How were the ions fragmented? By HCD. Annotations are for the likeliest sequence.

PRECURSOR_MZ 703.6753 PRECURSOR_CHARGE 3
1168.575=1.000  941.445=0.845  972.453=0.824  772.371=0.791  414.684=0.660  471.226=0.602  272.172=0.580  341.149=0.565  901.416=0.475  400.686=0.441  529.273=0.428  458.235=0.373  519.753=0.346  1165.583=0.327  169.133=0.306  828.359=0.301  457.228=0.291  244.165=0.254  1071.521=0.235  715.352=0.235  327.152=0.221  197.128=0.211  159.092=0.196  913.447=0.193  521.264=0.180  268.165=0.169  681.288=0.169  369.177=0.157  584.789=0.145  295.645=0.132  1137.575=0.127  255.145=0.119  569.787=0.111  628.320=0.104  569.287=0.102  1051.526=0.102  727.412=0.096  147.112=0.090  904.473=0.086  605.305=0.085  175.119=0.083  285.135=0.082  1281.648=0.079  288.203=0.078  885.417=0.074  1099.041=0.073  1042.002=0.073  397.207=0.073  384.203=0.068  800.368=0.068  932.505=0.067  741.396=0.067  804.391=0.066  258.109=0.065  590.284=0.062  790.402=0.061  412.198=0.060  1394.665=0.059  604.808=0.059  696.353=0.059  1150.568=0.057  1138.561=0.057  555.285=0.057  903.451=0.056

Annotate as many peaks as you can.
175.119 is y1, 272.172 is y2, 458.235 is y4, 529.273 is y5, 715.352 is y6, 772.371 is y7, 901.416 is y8, 972.453 is y9, 1071.521 is y10, 1168.575 is y11, 584.789 is y11²⁺, 1281.648 is y12, 285.135 is b2, 384.203 is b3, 521.264 is b4, 681.288 is b5, 341.149 is b5²⁺, 828.359 is b6, 414.684 is b6²⁺, 941.445 is b7, 471.226 is b7²⁺, 519.753 is b8²⁺, 1137.575 is b9, 569.287 is b9²⁺, 604.808 is b10²⁺, 1394.665 is b12, 255.145 is y2-NH3, 1150.568 is y11-H2O, 800.368 is a6, 913.447 is a7, 169.133 is int. PV-CO, 197.128 is int. PV, 258.109 is int. AEG, 268.165 is int. PVA, 397.207 is int. PVAE, 159.092 is imm W, 569.787 is b9²⁺ iso1, 605.305 is b10²⁺ iso1

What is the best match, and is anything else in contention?
HFVHC(cam)FLPVAEGWAGEPR, 99%